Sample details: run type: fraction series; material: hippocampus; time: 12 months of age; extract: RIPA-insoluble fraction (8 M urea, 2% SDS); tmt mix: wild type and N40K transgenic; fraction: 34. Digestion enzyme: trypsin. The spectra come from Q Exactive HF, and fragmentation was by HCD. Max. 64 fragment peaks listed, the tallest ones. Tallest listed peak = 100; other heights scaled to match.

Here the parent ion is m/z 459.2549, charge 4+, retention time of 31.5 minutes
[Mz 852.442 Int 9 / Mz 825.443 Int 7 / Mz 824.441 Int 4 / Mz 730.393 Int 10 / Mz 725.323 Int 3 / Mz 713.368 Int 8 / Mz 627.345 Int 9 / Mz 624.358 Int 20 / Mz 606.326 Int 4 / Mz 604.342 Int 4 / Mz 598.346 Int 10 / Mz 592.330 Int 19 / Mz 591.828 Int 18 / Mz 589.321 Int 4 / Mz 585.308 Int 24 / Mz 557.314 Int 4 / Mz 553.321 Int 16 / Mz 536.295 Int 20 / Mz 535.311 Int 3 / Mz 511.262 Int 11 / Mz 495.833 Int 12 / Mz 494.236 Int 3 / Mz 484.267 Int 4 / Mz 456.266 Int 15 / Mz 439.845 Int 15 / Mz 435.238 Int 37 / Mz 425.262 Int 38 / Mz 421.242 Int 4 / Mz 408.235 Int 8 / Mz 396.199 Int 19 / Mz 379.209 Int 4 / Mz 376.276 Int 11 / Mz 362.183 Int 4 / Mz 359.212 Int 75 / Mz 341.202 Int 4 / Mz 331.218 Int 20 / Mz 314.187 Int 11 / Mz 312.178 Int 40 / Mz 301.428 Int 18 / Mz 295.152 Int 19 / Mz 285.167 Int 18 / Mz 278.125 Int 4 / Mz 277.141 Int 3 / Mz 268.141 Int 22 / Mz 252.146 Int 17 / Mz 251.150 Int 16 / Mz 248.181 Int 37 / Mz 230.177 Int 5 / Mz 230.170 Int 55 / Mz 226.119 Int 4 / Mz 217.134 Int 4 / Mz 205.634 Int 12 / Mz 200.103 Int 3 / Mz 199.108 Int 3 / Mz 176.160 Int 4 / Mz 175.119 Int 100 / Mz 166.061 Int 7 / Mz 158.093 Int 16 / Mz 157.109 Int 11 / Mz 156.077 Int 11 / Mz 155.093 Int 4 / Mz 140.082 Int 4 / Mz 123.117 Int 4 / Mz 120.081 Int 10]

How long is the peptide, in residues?
It contains 13 residues.

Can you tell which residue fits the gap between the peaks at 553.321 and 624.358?
The step is 71.037; alanine (A) has residue mass 71.037 and matches it.

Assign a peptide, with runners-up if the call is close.
1. [TMT6plex]-EPEQRPPFAQLHR (0.99)

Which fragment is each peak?
* 175.12 = y1
* 359.21 = b1
* 230.17 = intact tag
* 312.18 = y2
* 425.26 = y3
* 435.24 = b5^2
* 585.31 = b3
* 331.22 = a1
* 536.30 = y4-17
* 624.36 = y5
* 295.15 = y2-17
* 285.17 = QR internal
* 553.32 = y4
* 251.15 = LH internal
* 158.09 = y1-17
* 456.27 = b2
* 157.11 = y1-18
* 511.26 = PEQR internal
* 120.08 = imm. F
* 852.44 = b5-17
* 713.37 = b4
* 408.24 = y3-17
* 557.31 = a3
* 379.21 = QLH internal
* 535.31 = y4-18
* 200.10 = AQ internal

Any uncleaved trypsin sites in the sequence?
None present.